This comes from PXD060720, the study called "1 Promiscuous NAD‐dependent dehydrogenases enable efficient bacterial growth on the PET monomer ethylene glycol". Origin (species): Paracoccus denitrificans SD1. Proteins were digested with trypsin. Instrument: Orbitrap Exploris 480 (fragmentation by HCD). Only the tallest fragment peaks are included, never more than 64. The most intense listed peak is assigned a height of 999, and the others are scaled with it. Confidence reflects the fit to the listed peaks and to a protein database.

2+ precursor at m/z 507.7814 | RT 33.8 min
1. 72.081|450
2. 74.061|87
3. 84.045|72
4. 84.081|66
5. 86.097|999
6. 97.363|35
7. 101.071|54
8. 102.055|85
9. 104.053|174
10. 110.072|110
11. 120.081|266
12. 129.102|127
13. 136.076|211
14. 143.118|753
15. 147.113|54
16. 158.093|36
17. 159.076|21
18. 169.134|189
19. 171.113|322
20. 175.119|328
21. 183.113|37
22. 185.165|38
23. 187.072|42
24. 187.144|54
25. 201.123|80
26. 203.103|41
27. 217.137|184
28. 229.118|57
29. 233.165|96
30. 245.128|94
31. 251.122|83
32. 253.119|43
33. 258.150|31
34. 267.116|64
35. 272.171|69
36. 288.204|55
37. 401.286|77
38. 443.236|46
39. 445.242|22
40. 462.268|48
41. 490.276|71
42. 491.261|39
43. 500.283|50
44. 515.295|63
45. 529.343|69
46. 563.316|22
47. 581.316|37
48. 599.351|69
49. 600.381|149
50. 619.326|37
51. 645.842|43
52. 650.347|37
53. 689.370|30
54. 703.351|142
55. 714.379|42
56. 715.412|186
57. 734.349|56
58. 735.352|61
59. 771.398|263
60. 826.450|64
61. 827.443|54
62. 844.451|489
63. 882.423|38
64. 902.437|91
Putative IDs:
#1 AVEDAQLLR: confident
Elemental formula: C43H75N13O15
Calculated monoisotopic mass: 1013.5506 Da
Error: -2.3 ppm
Share of listed intensity explained: 55%
Backbone bonds with an ion: 7 of 8
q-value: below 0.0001
From protein: Adenosine deaminase (Pden_2220, A1B468)
Position in protein: 216-224
Taxon: Paracoccus denitrificans
Observed mass: 1013.548 Da
Order taken from the database: A1-V2
Annotated peaks:
86.097: Imm-L/I
143.118: a2
844.451: y7
72.081: Imm-V
175.119: y1
171.113: b2
715.412: y6
600.381: y5
102.055: Imm-E
201.123: int VE-CO
401.286: y3
84.045: Imm-E-H2O
529.343: y4
229.118: int VE
288.204: y2
101.071: Imm-Q
187.072: int DA
158.093: y1-NH3
159.076: int DA-CO
Probable second peptide in the scan: LMGDVVEPR, charge 2, m/z 508.26; its peaks: y2 272.171, y4 500.283, y5 599.351, y6 714.379, y7 771.398, y8 902.437